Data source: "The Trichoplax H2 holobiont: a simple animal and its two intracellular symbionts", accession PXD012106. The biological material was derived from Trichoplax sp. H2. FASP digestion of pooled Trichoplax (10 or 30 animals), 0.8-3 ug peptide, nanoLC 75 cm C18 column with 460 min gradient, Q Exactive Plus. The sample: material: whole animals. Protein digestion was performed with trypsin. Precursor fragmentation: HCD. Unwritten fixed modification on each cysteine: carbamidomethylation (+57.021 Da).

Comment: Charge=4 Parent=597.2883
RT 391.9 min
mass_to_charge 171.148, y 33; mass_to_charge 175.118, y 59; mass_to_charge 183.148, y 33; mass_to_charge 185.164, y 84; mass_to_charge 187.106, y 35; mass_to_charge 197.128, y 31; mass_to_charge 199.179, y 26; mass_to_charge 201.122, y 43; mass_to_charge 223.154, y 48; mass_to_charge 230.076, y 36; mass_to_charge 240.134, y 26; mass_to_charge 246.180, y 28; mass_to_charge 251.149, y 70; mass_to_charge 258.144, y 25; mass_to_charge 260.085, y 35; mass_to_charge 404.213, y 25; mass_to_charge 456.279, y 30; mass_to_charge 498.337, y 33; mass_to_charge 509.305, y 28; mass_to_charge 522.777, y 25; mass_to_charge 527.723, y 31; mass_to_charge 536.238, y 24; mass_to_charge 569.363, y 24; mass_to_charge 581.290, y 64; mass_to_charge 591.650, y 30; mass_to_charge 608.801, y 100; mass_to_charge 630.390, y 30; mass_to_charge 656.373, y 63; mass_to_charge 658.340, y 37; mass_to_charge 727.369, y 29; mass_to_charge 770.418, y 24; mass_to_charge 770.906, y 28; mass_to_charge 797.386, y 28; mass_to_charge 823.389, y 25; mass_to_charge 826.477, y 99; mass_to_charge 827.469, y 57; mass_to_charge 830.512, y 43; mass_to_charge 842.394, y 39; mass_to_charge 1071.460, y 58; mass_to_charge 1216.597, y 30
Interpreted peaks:
185.164 a2
230.076 int ND
260.085 int GDS
509.305 y4
522.777 y9(2+)
527.723 b9-17(2+)
536.238 b9(2+)
608.801 y11(2+)
656.373 y5
658.340 y12(2+)
727.369 b6
826.477 y7
842.394 b7
1071.460 b9
1216.597 y11
Suggested sequence: VIRNDEDNDVGDSMGIFSFKK
Posterior probability: 0.90
Modifications: none; Formula: C102H160N28O36S; Calculated mass: 2385.1271 Da; Protein match: SCP domain-containing protein (TRIADDRAFT_63799, B3RTD2); Position in protein: 447-467; Neutral mass: 2385.124 Da